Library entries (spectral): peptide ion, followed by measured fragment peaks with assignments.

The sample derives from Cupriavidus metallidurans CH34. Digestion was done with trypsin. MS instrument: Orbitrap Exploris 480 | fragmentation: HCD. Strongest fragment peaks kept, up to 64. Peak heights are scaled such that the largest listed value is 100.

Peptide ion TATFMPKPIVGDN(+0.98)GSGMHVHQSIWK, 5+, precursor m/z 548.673
221.128   100
226.155   61
683.836   46 y12++
333.193   40 y2
249.122   39
655.322   36 y11++
798.421   35 y6
741.350   34 y13++
203.118   26
828.383   26 y15++ iso2
211.144   26
661.364   25 y5
876.908   23 y16++
827.876   21 y15++ iso1
251.121   21
256.129   19 b3-H2O
482.261   19 int PIVGD
436.293   18 int PKPI
611.810   18 y10++
981.975   17 y18++
357.194   17 int MPK
408.298   16
897.493   15 y7
367.233   15 int PIVG
201.124   14
1034.526   13
403.196   12 b4-H2O
567.339   12
827.375   12 y15++
359.243   11
704.362   11
274.142   11 b3
533.307   11 y4
517.774   11 y8++
221.153   10
375.198   10
798.866   10 y14++
975.539   10
765.887   10
507.367   10
428.726   9 b8-H2O++
226.181   9
799.411   9
316.162   9 y2-NH3
870.373   8
765.385   8
818.372   8 y15-H2O++
310.211   8 int PIV
597.289   8 int PIVGDN(+0.98)
535.356   8 int PKPIV
209.139   8
766.398   8
675.336   8
625.335   8
856.318   8
721.351   8
592.384   7 int PKPIVG
775.359   7
559.326   7
486.598   7
733.326   7
452.195   7
200.138   6
Conf.: confident, 99%

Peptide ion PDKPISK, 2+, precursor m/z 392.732
129.102   100 y1-H2O
444.281   77 y4
84.081   65 imm K-NH3
234.145   51 y2
687.403   49 y6
147.113   42 y1
120.081   41
86.096   36 imm L/I
130.086   35 y1-NH3
183.149   30 int PI-CO
136.076   30
572.377   27 y5
213.087   25 b2
185.092   25 a2
244.166   24
341.182   18 b3
110.071   18
426.271   18 y4-H2O
211.144   17 int PI
244.130   15 int DK
216.135   15 y2-H2O
575.313   14
226.119   14
298.176   14 int PIS
251.151   12
262.166   12
454.267   8 int DKPI
84.044   8
339.241   8 int KPI
554.365   8 y5-H2O
383.726   8 p-H2O++
201.123   7 int IS
305.681   7
141.102   7
462.230   7
235.107   6
669.392   6 y6-H2O
175.119   6
316.185   6
166.061   6
101.107   5 imm K
323.171   5 b3-H2O
347.228   5 y3
551.319   5 b5
428.215   5
228.098   5
226.155   5 int KP
88.040   5 imm D
232.141   4
250.635   4
365.193   4
369.178   4
115.087   4
223.155   4
541.298   4
102.055   4
101.071   4
656.362   4
638.352   4 b6
438.233   3 b4
210.087   3
198.124   3
183.114   3 int IS-H2O
127.051   3
Conf.: confident, 99%

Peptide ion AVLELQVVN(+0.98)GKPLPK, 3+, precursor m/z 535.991
754.448   100 y7
853.515   80 y8
243.133   79 int LE
171.113   76 b2
242.150   63 int LQ
244.165   62 y2
215.138   50 int LE-CO
952.580   46 y9
454.303   42 y4
639.418   32 y6
511.287   26
371.191   24 int ELQ
353.183   19 int ELQ-H2O
341.218   19 int LQV
225.123   16 int LE-H2O
610.357   15
484.280   15
524.247   15
531.820   14
470.263   12 int ELQV
175.120   11
200.139   11 int QV-CO
226.156   11 y2-H2O
283.139   11
185.165   10 int VL-CO
197.128   10
377.728   10 y7++
1063.610   10 y10-NH3
228.135   9 int QV
301.151   9 int N(+0.98)GK
356.221   9
615.360   9
1080.645   9 y10
835.501   9 b8-NH3
426.219   8
427.259   8 y8++
284.196   8 b3
171.150   8
709.423   8 y13-H2O++
183.114   8
512.300   8
954.592   7
583.335   7
582.393   7 y5
472.321   6
233.165   6
597.355   6 y11++
361.188   6
1193.679   6
592.349   6
400.216   6 int VN(+0.98)GK
342.210   6
654.391   6 b6
737.435   6
211.144   5 int PL
213.160   5 int VL
210.123   5
895.502   5
1194.722   5
644.370   5
598.342   5
413.243   5 b4
312.138   5
969.469   5
Conf.: confident, 99%

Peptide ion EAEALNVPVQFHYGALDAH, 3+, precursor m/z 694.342
156.077   100 y1
201.087   71 b2
312.119   61 b3-H2O
677.831   54 y12++
173.092   48 a2
183.076   46 b2-H2O
227.114   45 y2
1354.656   39 y12
186.123   39
155.081   39
228.135   34 int LN
1151.560   31
325.187   31 int PVQ
383.152   29 b4-H2O
682.343   29
1128.549   29
746.348   28 y7
169.134   28 int VP-CO
197.128   26 int VP
157.061   26
883.404   26 y8
215.139   26
955.509   25
583.284   24 y6
333.177   24
1030.470   24 y9
330.130   24 b3
478.260   21
1199.592   21
203.066   20
595.291   20
858.459   19
298.146   19
498.228   19
175.071   18
175.119   18
299.173   17 int ALN
262.140   17
700.290   16
289.132   16
432.246   16
720.328   16
470.335   15
571.259   15 y10-NH3++
986.460   14
284.123   14
772.379   14 int PVQFHY
609.313   13 int PVQFH
223.108   13
157.133   13 int AL-CO
839.406   12
342.137   12
185.128   12 int AL
1013.508   11
272.123   11 int AEA
470.233   11
169.097   11
447.697   10
1041.462   10
900.438   10
295.144   10
727.367   10 b7
267.149   10
243.134   10
Conf.: confident, 99%